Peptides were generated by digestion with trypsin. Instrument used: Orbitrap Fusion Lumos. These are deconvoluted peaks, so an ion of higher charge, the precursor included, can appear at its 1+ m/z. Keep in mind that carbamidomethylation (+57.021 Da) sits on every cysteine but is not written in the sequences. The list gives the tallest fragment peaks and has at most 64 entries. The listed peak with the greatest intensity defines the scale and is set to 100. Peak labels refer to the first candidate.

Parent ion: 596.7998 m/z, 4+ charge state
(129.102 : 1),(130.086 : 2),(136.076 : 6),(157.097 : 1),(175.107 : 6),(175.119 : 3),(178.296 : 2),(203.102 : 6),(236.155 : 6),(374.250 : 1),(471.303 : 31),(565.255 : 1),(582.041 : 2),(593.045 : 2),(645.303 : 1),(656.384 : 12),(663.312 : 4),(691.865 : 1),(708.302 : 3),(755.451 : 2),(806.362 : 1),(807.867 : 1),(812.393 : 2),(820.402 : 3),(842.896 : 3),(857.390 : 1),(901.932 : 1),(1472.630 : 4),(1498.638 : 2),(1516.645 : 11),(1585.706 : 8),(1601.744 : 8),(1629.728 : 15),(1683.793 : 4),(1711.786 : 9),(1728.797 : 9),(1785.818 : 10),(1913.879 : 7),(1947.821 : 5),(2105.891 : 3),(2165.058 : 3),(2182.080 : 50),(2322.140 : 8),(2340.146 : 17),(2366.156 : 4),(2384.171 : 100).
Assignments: y1 +R = 175.119, y3 +AK = 374.250, y4 +P = 471.303, y4(2+) = 236.155, y6 +GQ = 656.384, y7 +V = 755.451, y20 = 2182.080, b2 +TT = 203.102, b14 = 1516.645, b15 +L = 1629.728, b16 +V = 1728.797, b17 +G = 1785.818, b18 +Q = 1913.879, y20-17 = 2165.058, b14-18 = 1498.638, b16-17 = 1711.786, a2 = 175.107, a15 = 1601.744, p = 2384.171, internal VG-28 = 129.102, internal VG = 157.097, imm(Y) = 136.076
ID: TTPSIIAYTQDGETLVGQPAKR with a calcium ion in place of two protons (+37.947 Da); the site is not settled
Probability: 40%
Neutral mass: 2383.170 Da